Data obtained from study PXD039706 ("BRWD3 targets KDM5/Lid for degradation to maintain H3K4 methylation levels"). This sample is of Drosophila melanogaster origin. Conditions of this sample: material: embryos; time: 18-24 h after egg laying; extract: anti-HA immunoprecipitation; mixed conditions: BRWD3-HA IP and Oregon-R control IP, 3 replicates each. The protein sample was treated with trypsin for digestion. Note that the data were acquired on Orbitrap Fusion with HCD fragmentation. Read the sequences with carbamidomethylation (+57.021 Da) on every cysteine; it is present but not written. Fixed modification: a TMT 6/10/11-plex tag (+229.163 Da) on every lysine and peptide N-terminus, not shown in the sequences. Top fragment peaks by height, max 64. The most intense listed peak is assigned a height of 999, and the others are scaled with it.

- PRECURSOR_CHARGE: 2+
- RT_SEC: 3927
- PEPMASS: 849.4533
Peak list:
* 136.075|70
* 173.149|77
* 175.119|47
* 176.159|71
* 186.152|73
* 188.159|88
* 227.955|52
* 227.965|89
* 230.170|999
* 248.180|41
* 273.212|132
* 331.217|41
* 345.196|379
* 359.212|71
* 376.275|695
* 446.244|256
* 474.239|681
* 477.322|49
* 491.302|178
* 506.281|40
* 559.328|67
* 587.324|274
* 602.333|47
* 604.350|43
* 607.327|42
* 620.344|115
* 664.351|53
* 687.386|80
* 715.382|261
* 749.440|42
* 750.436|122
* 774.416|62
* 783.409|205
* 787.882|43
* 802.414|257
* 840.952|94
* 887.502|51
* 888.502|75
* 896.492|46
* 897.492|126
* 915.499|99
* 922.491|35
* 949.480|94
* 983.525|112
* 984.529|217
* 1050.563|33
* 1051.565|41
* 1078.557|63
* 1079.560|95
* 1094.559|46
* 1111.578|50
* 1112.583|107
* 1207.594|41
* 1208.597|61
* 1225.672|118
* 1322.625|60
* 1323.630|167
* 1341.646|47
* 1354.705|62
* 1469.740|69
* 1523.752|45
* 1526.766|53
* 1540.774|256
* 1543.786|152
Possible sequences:
1) DEIQSLYEDK [high, 99%]
Chemical formula: C69[13C]8H122N14[15N]2O26 | Monoisotopic mass: 1696.8925 Da | Mass error: -0.3 ppm | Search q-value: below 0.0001 | Protein: Lamin Dm0 (Lam, P08928) | Residues: 284-293 | Precursor neutral mass: 1696.892 Da
Fragment assignments:
ion	m/z
Y immonium	136.075
intact tag	230.170
b1	345.196
y1	376.275
a2	446.244
b2	474.239
y2	491.302
a3	559.328
b3	587.324
y3-H2O	602.333
y3	620.344
a4	687.386
b4	715.382
a5	774.416
y4	783.409
b5	802.414
a6	887.502
y5	896.492
b6-H2O	897.492
b6	915.499
y6	983.525
a7	1050.563
a7 M+1	1051.565
b7	1078.557
y7-NH3	1094.559
y7	1111.578
b8	1207.594
b8 M+1	1208.597
b9	1322.625